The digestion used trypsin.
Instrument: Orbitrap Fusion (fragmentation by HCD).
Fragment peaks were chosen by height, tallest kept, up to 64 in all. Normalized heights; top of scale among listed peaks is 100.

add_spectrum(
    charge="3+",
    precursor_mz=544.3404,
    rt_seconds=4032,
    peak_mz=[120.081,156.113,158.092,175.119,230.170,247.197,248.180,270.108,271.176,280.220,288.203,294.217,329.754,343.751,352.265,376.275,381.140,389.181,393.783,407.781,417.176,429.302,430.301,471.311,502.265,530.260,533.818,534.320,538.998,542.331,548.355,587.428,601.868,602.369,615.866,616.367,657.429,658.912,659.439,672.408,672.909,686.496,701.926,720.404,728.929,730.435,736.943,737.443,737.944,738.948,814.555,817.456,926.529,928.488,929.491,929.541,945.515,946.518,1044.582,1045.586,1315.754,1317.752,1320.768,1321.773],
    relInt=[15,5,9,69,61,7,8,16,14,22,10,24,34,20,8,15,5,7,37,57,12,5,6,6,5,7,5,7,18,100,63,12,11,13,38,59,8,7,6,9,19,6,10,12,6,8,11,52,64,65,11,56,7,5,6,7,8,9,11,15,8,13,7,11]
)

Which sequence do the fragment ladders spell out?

Precursor record: m/z 544.3404 | charge 3+ | neutral mass 1629.999 Da.

y ladder (C-terminus first), start = water + proton (19.018):
y1 175.119: +156.101 = R
y2 288.203: +113.084 = L/I
y4 548.355: +260.152 = perhaps F + L/I (order unknown)
y6 720.404: +172.049 = perhaps D + G (order unknown)
y7 817.456: +97.052 = P
y8 945.515: +128.059 = Q
y9 1044.582: +99.067 = V
How far from the last y ion to MH+? 586.42 = K(+229.16) with the terminal +229.16

b-ion ladder, read starting at the N-terminus, from a single proton (1.007):
b1 587.428: +586.421 = K(+229.16) with the terminal +229.16
b2 686.496: +99.068 = V
b3 814.555: +128.059 = Q

Partial sequence: [+229.1629]-K[+229.1629]VQP[172.049][260.152]LR. I and L are not distinguished.

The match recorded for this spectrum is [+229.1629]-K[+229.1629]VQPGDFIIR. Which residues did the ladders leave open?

The gap of 172.049 is GD, calculated 172.048.
The gap of 260.152 is FI, calculated 260.152.
Whole peptide: calculated 1629.997 Da, measured 1629.999.

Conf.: confident, 99%
Assignments: 175.119 (y1), 288.203 (y2), 548.355 (y4), 720.404 (y6), 817.456 (y7), 945.515 (y8), 1044.582 (y9), 587.428 (b1), 294.217 (b1^2), 686.496 (b2), 343.751 (b2^2), 814.555 (b3), 407.781 (b3^2), 542.331 (b6^2), 615.866 (b7^2), 672.408 (b8^2), 158.092 (y1-NH3), 271.176 (y2-NH3), 928.488 (y8-NH3), 533.818 (b6-NH3^2), 270.108 (internal PGD), 417.176 (internal PGDF), 530.260 (internal PGDFI), 120.081 (F immonium), 230.170 (whole tag), 534.320 (b6-NH3^2+i), 929.491 (y8-NH3+i)